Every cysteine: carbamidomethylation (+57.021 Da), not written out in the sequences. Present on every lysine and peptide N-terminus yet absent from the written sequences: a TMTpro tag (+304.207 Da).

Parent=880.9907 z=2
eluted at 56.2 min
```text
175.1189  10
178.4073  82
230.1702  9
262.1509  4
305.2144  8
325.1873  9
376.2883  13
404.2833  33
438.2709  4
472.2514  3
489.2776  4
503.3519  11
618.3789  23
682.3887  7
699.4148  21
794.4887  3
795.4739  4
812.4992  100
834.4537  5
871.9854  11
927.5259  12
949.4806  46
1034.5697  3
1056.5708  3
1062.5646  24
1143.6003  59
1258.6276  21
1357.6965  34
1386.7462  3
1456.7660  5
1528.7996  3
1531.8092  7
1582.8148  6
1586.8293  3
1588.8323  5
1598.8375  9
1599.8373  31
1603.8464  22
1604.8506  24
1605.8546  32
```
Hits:
1. VVDSEDLPLNISR: very likely
2. VVDSEDIPLNLSR: long shot
Modifications: only the fixed ones
Formula: C70[13C]7H130N18[15N]2O26
Calculated mass: 1759.9641 Da
Precursor error: +1.6 ppm
Explained intensity: 67%
Bond coverage: 11 of 12
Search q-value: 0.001
Specificity: one end was not made by the enzyme
Order taken from the database: P8-L9
Annotation (first sequence):
y1 175.1189
y2 262.1509
whole tag 305.2144
internal PLN 325.1873
a1 376.2883
b1 404.2833
internal LPLN 438.2709
y4-NH3 472.2514
y4 489.2776
b2 503.3519
b3 618.3789
y6-NH3 682.3887
y6 699.4148
y7-H2O 794.4887
y7-NH3 795.4739
y7 812.4992
b5 834.4537
p-H2O++ 871.9854
y8 927.5259
b6 949.4806
a7 1034.5697
y9 1056.5708
b7 1062.5646
y10 1143.6003
y11 1258.6276
y12 1357.6965
b10 1386.7462

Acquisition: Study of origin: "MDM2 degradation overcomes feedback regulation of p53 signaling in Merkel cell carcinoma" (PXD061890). Organism of origin: Homo sapiens. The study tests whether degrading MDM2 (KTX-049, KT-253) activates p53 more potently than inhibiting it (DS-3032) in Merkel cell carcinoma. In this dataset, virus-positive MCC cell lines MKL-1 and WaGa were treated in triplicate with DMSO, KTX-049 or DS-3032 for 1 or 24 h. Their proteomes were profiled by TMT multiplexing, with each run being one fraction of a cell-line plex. The digest was prepared with trypsin. Fragment spectra were generated by HCD and measured on Orbitrap Fusion Lumos.